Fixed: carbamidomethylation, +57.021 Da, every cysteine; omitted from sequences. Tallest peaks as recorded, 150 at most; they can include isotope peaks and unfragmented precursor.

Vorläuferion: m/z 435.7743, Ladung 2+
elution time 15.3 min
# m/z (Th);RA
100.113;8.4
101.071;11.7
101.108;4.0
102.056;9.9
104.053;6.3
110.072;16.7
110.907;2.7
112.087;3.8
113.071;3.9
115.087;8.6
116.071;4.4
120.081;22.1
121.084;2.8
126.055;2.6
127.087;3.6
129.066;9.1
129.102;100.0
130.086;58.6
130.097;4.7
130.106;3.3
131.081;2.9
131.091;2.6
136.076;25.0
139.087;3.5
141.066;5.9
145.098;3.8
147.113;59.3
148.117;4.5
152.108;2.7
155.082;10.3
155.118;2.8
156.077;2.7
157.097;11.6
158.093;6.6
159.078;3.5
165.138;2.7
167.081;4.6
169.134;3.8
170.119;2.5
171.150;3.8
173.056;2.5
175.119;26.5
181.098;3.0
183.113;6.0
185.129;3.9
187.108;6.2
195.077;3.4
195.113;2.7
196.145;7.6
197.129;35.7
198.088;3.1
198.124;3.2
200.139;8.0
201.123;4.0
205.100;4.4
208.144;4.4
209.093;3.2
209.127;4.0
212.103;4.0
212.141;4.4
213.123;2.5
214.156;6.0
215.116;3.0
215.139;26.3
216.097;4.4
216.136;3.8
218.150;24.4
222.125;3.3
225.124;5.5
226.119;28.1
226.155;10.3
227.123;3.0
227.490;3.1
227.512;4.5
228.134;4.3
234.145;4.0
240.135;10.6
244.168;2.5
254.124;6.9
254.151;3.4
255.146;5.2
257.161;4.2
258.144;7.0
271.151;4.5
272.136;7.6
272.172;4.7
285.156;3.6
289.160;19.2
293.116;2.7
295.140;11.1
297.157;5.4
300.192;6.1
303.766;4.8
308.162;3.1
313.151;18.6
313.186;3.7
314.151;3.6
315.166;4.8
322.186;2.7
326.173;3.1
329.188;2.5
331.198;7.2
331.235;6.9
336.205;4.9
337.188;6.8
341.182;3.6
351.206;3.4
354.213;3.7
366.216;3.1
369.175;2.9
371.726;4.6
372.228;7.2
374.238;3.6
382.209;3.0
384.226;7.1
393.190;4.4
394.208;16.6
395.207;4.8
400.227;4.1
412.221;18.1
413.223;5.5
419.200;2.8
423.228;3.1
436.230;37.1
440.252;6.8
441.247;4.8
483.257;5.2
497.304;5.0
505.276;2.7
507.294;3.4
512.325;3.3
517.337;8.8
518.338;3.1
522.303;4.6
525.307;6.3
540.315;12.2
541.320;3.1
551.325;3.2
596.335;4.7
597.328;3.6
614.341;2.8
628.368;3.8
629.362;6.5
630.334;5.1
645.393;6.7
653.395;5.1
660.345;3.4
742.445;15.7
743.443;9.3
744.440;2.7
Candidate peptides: {"KPQSVLAK": "99%"}
Error: +0.7 ppm
Explained intensity: 40%
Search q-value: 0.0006
Peak assignments: y1-H2O+ (129.102); y1+ (147.113); y1-NH3+ (130.086); y2+ (218.150); int. PQS (313.151); int. PQSV (412.221); y7+ (742.445); b5+ (540.315); Q immonium (101.071); int. PQS-H2O (295.140); b2+ (226.155); y7+ iso1 (743.443); y5+ (517.337); y2-H2O+ (200.139); y3+ (331.235); b3-NH3+ (337.188); y6+ (645.393); int. PQSVL (525.307); int. SVL (300.192); int. PQSV iso1 (413.223); int. QSV-H2O (297.157); b6+ (653.395); b3-H2O+ (336.205); b4+ (441.247); int. QSV (315.166); y7++ (371.726); b5-H2O+ (522.303); y1+ iso1 (148.117); b2-H2O+ (208.144); a1+ (101.108); b2-NH3+ (209.127); y2-NH3+ (201.123); y6-NH3+ (628.368); b3+ (354.213); y1-H2O+ iso1 (130.106); y5+ iso1 (518.338); b5+ iso1 (541.320); y7+ iso2 (744.440)

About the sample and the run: Organism: Drosophila melanogaster. Conditions of this sample: extract: affinity pull-down. Protein digestion was performed with trypsin. Acquisition: HCD on Q Exactive.